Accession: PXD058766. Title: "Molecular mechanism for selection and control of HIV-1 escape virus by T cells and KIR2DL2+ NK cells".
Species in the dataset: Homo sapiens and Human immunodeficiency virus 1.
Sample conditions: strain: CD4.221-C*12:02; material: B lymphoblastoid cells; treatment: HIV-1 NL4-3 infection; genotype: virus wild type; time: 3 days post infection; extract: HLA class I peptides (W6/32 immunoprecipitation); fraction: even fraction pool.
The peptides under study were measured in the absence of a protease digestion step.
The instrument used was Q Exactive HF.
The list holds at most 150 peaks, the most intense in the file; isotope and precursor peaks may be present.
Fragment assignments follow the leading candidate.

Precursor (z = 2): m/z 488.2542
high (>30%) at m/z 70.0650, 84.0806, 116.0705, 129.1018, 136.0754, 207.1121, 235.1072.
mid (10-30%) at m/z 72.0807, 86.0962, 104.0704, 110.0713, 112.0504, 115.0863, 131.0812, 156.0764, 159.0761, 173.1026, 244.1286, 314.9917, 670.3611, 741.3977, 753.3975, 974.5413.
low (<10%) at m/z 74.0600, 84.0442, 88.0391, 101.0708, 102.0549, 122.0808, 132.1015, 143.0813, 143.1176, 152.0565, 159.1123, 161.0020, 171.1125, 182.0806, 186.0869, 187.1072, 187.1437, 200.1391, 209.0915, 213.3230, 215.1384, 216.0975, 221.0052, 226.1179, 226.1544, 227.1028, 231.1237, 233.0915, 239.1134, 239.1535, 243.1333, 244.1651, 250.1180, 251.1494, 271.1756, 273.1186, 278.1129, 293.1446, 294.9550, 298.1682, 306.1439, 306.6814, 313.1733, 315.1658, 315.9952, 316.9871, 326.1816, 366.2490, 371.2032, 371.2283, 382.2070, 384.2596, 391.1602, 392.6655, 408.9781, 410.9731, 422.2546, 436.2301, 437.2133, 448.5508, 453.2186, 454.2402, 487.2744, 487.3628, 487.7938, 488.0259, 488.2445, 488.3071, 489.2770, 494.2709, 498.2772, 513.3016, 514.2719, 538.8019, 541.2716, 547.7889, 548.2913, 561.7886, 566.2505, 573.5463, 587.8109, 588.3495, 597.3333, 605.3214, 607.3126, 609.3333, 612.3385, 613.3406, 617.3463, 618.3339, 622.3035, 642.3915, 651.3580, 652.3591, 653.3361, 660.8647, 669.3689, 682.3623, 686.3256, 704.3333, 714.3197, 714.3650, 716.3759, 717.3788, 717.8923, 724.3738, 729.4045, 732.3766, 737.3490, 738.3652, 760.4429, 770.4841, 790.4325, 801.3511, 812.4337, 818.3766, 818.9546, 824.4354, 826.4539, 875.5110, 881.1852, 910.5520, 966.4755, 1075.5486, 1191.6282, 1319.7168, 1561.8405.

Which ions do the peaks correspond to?
70.0650 is imm(P); 72.0807 is imm(V); 84.0442 is imm(Q-NH3); 101.0708 is imm(Q); 136.0754 is imm(Y); 207.1121 is a2; 226.1179 is y2-H2O; 227.1028 is y2-NH3; 235.1072 is b2; 244.1286 is y2; 306.1439 is b3; 371.2032 is y7^2; 514.2719 is y4; 613.3406 is y5; 618.3339 is b6; 653.3361 is y6-NH3; 670.3611 is y6; 714.3650 is b7-H2O; 724.3738 is y7-NH3; 732.3766 is b7; 741.3977 is y7; 812.4337 is y8

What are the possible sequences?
{"YAAGVRNPQ": "99%"}

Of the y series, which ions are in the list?
y2, y4, y5, y6, y7 and y8.

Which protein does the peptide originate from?
Polyadenylate-binding protein 1 (PABPC1, P11940, Homo sapiens), residues 513 to 521 (other genes whose proteins hold it: 1).

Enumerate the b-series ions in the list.
b2, b3, b6 and b7.